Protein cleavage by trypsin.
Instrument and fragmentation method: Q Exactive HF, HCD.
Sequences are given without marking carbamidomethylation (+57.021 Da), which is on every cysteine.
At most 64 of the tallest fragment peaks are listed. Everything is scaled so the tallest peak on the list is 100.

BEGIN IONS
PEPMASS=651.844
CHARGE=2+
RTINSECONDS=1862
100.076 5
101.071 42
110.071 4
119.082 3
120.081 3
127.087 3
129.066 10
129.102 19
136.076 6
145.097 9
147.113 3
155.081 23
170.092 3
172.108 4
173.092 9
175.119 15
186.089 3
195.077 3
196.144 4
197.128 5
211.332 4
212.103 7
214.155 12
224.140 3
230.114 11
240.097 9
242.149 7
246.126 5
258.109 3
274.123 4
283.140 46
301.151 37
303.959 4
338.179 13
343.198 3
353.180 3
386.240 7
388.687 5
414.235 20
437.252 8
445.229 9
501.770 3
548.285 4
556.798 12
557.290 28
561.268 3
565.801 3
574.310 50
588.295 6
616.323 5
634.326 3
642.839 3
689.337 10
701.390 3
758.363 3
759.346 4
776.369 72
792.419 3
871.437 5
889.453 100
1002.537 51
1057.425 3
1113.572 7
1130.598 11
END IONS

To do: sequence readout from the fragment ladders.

Precursor record: m/z 651.844 | charge 2+ | neutral mass 1301.673 Da.

y-ion series, C-terminus onward, starting at 19.018 (water plus a proton):
y1 175.119: +156.101 = R
y2 338.179: +163.060 = Y
y3 437.252: +99.073 = V
y4 574.310: +137.058 = H
y5 689.337: +115.027 = D
y6 776.369: +87.032 = S
y7 889.453: +113.084 = L/I
y8 1002.537: +113.084 = L/I
y9 1130.598: +128.061 = Q
Final y -> MH+: 172.08 = a gap (could be A + T, in either order)

b ions read from the N-terminal end; the starting point is a proton (1.007):
b2 173.092: +172.085 = a gap (could be A + T, in either order)
b3 301.151: +128.059 = Q
b4 414.235: +113.084 = L/I

What the steps support is <gap 172.085>QLLSDHVYR; they leave the rest open. L stands for leucine or isoleucine, which have the same mass.

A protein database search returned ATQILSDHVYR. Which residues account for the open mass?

- AT: calculated 172.085, observed 172.085
Whole peptide: calculated 1301.673 Da, measured 1301.673.

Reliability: near certain, 99%
Labelled peaks: 101.071 Q immonium, 110.071 H immonium, 136.076 Y immonium, 145.097 a2, 155.081 b2-H2O, 173.092 b2, 175.119 y1, 212.103 TQ-H2O internal, 214.155 QI-CO internal, 230.114 TQ internal, 242.149 QI internal, 283.140 b3-H2O, 301.151 b3, 338.179 y2, 343.198 TQI internal, 386.240 a4, 388.687 y6^2, 414.235 b4, 437.252 y3, 445.229 y7^2, 501.770 y8^2, 556.798 y9-H2O^2, 565.801 y9^2, 574.310 y4, 616.323 y10^2, 642.839 parent-H2O^2, 689.337 y5, 758.363 y6-H2O, 759.346 y6-NH3, 776.369 y6, 871.437 y7-H2O, 889.453 y7, 1002.537 y8, 1113.572 y9-NH3, 1130.598 y9